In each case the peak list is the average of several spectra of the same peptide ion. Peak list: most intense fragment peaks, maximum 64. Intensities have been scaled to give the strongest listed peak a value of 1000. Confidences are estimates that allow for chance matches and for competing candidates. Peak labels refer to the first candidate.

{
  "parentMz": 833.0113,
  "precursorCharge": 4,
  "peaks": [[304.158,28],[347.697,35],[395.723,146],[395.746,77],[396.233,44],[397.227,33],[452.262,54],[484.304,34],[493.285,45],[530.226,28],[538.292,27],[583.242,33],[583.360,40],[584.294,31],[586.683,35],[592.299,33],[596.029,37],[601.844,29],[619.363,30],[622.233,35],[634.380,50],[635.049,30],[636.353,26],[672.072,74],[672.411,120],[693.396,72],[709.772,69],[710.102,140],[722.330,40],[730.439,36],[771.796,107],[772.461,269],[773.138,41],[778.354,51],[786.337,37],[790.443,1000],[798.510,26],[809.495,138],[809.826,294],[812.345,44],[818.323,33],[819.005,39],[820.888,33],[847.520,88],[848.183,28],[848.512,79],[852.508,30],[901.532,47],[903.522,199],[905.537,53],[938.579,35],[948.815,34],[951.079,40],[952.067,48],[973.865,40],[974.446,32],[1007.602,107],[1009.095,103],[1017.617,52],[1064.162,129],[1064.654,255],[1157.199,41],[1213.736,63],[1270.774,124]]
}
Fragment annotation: y8^2 at 395.72, y9^2 at 452.26, int(PALQGA) at 538.29, y11^2 at 601.84, b20^3 at 634.38, b21^3 at 672.07, b21^3 isotope at 672.41, y7 at 693.40, b22^3 at 709.77, b22^3 isotope at 710.10, b15^2 at 730.44, b23^3 at 771.80, y8 at 790.44, b24^3 at 809.50, b24^3 isotope at 809.83, b19^2 at 901.53, y9 at 903.52, b20^2 at 951.08, b21^2 at 1007.60, b22^2 at 1064.16, b22^2 isotope at 1064.65, b23^2 at 1157.20, b24^2 at 1213.74
Peptide candidates:
1) KPALQGAAIKPLLASIATGVLIWLIPPPAGVPR (confidence 90%)
Mods: none | Calculated mass: 3328.0163 Da | Intensity explained: 62% | Stretches of unproven order: K1-S15, I16-G19, P27-R33

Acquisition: The sample material stems from Zea mays. Fragmentation type: CID.